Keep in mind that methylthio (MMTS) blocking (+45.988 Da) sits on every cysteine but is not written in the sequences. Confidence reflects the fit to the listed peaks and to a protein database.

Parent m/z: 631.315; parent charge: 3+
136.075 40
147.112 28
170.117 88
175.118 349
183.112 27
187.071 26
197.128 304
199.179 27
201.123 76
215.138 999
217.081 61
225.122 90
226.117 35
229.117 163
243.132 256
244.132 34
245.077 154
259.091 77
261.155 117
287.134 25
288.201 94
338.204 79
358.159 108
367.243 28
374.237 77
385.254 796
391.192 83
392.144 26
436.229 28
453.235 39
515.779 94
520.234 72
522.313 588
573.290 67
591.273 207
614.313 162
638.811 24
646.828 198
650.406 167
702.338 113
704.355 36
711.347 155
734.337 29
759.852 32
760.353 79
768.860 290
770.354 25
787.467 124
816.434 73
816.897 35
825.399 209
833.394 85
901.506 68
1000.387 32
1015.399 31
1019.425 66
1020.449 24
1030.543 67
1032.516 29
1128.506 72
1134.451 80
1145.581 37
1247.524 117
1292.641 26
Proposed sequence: EILDEFDENHKHPIR
Confidence in the match: secure, 99%
Share of listed intensity explained: 72%
Backbone bonds with an ion: 13 of 14
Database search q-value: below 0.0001
From protein: Tryptophan synthase (TRP5, P00931)
Organism: Saccharomyces cerevisiae
Precursor neutral mass: 1890.923 Da
Order not shown by the fragments: E1-I2
Fragment matches: 175.118 = y1, 288.201 = y2, 385.254 = y3, 522.313 = y4, 650.406 = y5, 787.467 = y6, 901.506 = y7, 1030.543 = y8, 515.779 = y8++, 1145.581 = y9, 573.290 = y9++, 1292.641 = y10, 646.828 = y10++, 711.347 = y11++, 768.860 = y12++, 825.399 = y13++, 243.132 = b2, 367.243 = y3-H2O, 702.338 = y11-H2O++, 759.852 = y12-H2O++, 760.353 = y12-NH3++, 816.897 = y13-NH3++, 225.122 = b2-H2O, 338.204 = b3-H2O, 453.235 = b4-H2O, 215.138 = a2, 201.123 = internal LD-CO, 217.081 = internal DE-CO, 229.117 = internal LD, 245.077 = internal DE, 358.159 = internal LDE, 392.144 = internal DEF

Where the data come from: This sample is of Saccharomyces cerevisiae origin. Conditions of this sample: material: whole cell lysate, affinity pulldown eluate; medium: YPD; time: mid-exponential phase. Digestion: trypsin. The instrument in this experiment was Q Exactive.